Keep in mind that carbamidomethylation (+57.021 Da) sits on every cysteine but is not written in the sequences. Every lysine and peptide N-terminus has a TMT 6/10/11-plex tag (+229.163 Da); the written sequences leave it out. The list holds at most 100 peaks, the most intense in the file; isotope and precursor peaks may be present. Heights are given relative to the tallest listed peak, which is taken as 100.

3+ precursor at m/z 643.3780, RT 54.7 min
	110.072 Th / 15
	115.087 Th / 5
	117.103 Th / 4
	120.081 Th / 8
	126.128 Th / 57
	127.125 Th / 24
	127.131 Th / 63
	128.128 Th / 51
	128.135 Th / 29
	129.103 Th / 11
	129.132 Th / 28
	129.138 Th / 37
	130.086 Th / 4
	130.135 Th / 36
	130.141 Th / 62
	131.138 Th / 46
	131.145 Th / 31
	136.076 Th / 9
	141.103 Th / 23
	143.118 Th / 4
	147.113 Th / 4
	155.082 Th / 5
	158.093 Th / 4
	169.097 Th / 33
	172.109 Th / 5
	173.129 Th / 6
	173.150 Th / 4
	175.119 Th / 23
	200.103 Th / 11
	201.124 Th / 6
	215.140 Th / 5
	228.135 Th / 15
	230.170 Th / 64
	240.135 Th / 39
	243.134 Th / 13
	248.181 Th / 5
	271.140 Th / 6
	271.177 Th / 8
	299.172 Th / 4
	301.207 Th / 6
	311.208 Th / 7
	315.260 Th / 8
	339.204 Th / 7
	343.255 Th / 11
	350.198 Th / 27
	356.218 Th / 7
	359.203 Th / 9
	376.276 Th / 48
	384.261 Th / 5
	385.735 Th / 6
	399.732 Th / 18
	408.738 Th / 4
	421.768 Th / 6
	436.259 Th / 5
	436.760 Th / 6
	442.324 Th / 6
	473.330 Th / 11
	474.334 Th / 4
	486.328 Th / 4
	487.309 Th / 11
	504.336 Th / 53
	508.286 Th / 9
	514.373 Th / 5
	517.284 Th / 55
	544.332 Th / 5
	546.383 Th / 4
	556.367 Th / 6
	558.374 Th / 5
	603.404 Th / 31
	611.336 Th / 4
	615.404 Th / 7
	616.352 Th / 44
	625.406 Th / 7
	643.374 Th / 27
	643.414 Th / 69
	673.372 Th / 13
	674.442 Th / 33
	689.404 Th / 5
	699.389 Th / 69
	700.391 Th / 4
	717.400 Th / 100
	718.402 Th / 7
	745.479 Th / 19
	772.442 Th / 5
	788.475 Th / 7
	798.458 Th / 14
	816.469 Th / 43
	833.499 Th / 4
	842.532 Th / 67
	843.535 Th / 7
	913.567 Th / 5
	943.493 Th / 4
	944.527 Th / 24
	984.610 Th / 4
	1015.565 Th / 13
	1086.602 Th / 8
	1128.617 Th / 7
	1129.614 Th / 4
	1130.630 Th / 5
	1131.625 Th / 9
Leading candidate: ATDVTVQAAPAAVQK
Est. probability: 99%
Monoisotopic mass: 1927.1144 Da | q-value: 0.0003 | Taxon: Drosophila melanogaster | Order taken from the database: T2-D3
Labelled peaks: reporter ion = 126.128; reporter ion = 127.125; reporter ion = 127.131; reporter ion = 128.128; reporter ion = 128.135; reporter ion = 129.132; reporter ion = 129.138; reporter ion = 130.135; reporter ion = 130.141; reporter ion = 131.138; reporter ion = 131.145; int. AP-CO = 141.103; int. AP = 169.097; int. QA-CO = 172.109; int. VT-CO = 173.129; int. QA = 200.103; int. VT = 201.124; int. VQ = 228.135; cleaved tag = 230.170; int. AAP = 240.135; int. QAA = 271.140; int. VQA = 299.172; b1 = 301.207; int. PAAV = 339.204; y1 = 376.276; y6²⁺ = 421.768; y2-H2O = 486.328; y2-NH3 = 487.309; y2 = 504.336; b3 = 517.284; y3 = 603.404; b4 = 616.352; y4 = 674.442; a5 = 689.404; b5-H2O = 699.389; b5-H2O M+1 = 700.391; b5 = 717.400; b5 M+1 = 718.402; y5 = 745.479; a6 = 788.475; b6-H2O = 798.458; b6 = 816.469; y6 = 842.532; y6 M+1 = 843.535; y7 = 913.567; b7 = 944.527; y8 = 984.610; b8 = 1015.565; b9 = 1086.602

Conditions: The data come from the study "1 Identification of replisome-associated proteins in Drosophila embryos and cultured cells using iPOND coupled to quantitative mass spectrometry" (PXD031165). Derived from Drosophila melanogaster. Conditions of this sample: extract: iPOND streptavidin pull-down of EdU-labelled nascent chromatin; multiplexed conditions: EdU pulse and thymidine chase replicates. Proteins were subjected to digestion with trypsin. Fragmentation method: HCD.